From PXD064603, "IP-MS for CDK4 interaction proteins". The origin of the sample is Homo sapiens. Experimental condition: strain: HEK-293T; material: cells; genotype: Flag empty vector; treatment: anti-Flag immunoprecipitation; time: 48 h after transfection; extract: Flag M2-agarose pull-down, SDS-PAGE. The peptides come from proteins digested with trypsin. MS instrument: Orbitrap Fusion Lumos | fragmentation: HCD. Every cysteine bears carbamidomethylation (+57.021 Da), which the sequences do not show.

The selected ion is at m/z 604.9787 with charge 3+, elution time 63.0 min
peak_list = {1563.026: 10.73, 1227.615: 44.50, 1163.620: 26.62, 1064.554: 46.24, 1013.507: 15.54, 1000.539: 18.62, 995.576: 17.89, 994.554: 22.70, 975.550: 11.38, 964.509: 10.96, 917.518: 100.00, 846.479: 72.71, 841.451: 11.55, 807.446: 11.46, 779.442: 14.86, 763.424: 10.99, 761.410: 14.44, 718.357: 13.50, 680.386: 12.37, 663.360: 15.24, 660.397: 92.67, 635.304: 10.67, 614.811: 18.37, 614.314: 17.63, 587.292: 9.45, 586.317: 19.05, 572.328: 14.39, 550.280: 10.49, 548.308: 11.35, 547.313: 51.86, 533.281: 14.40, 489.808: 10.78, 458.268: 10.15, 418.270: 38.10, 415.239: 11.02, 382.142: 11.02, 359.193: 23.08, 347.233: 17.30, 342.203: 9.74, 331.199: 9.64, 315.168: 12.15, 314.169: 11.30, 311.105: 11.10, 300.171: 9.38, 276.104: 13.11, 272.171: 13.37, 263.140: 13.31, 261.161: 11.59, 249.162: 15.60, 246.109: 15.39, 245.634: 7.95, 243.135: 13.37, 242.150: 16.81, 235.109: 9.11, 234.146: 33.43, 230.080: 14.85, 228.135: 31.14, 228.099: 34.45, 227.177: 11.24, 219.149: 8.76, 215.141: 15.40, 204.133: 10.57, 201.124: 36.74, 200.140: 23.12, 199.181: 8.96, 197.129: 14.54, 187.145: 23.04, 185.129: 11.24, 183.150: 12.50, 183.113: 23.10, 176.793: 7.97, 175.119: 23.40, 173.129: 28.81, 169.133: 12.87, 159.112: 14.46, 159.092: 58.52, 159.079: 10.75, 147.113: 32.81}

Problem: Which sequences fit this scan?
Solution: GAVSSALYM[Oxidation]AWLEALSK
Match probability: 99%

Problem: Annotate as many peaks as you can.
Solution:
| m/z | ion |
|---|---|
| 917.52 | y8 |
| 660.40 | y6 |
| 846.48 | y7 |
| 159.09 | imm. W |
| 547.31 | y5 |
| 1064.55 | y9 |
| 1227.62 | y10 |
| 418.27 | y4 |
| 201.12 | y4-NH3²⁺ |
| 228.10 | internal-SSA-H2O |
| 234.15 | y2 |
| 147.11 | y1 |
| 228.14 | b3 |
| 1163.62 | y10-CH4SO |
| 200.14 | a3 |
| 359.19 | internal-SSAL |
| 586.32 | b7 |
| 614.81 | y10²⁺ M+1 |
| 614.31 | y10²⁺ |
| 347.23 | y3 |
| 215.14 | internal-LE-CO |
| 246.11 | internal-SSA |
| 243.14 | internal-LE |
| 315.17 | b4 |
| 185.13 | internal-AL |
| 159.08 | internal-SA |
| 300.17 | internal-WL |

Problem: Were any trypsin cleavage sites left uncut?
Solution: Count: 0.

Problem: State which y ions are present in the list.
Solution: y1, y2, y3, y4, y5, y6, y7, y8, y9 and y10.